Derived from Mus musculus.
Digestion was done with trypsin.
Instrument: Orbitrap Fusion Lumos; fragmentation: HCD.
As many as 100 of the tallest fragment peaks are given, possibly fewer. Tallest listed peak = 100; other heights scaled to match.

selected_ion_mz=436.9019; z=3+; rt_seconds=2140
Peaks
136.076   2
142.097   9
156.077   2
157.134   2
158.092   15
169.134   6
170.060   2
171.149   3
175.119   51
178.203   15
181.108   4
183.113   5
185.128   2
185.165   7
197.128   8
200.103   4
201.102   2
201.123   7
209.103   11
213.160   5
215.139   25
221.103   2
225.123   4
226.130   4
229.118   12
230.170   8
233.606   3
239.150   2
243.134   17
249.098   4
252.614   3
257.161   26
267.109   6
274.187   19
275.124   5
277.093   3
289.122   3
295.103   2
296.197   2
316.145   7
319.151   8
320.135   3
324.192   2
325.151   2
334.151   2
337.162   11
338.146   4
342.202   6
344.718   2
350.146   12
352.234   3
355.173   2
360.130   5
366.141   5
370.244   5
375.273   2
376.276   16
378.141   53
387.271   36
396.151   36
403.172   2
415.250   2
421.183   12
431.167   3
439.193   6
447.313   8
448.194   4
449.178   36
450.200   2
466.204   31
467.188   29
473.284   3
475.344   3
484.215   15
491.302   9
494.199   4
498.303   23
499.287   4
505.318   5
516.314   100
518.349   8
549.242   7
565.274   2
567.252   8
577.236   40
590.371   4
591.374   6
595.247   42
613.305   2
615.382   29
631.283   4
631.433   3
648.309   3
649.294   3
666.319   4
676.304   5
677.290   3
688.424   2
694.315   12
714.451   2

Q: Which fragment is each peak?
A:
y1 +R: 175.119
y2 +V: 274.187
y3 +L: 387.271
y4 +E: 516.314
y5 +V: 615.382
y6 +V: 714.451
b3 +EEH: 396.151
b4 +A: 467.188
b5 +Q: 595.247
b6 +V: 694.315
y1-NH3: 158.092
y2-NH3: 257.161
y3-NH3: 370.244
y4-H2O: 498.303
y4-NH3: 499.287
b3-H2O: 378.141
b4-H2O: 449.178
b5-H2O: 577.236
b5-H2O 2+: 289.122
b6-H2O: 676.304
b6-NH3: 677.290
a4: 439.193
a5: 567.252
a6: 666.319
int(HA-CO): 181.108
int(LV-CO): 185.165
int(AQ): 200.103
int(VE-CO): 201.123
int(HA): 209.103
int(LV): 213.160
int(EL-CO): 215.139
int(EL-H2O): 225.123
int(VE): 229.118
int(EL): 243.134
int(EH-H2O): 249.098
int(EH): 267.109
int(EHA-H2O): 320.135
int(VEL-H2O): 324.192
int(HAQ): 337.162
int(EHA): 338.146
int(VEL): 342.202
int(EHAQ): 466.204

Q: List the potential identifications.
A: EEHAQVVELVR
P(correct): 95%

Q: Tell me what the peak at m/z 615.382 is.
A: m/z 615.382 = y5; the last 5 residues (VELVR), charge 1+.

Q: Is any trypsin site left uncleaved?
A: Count: 0.

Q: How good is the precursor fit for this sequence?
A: Theoretical m/z = 436.9017, thus error = +0.4 ppm.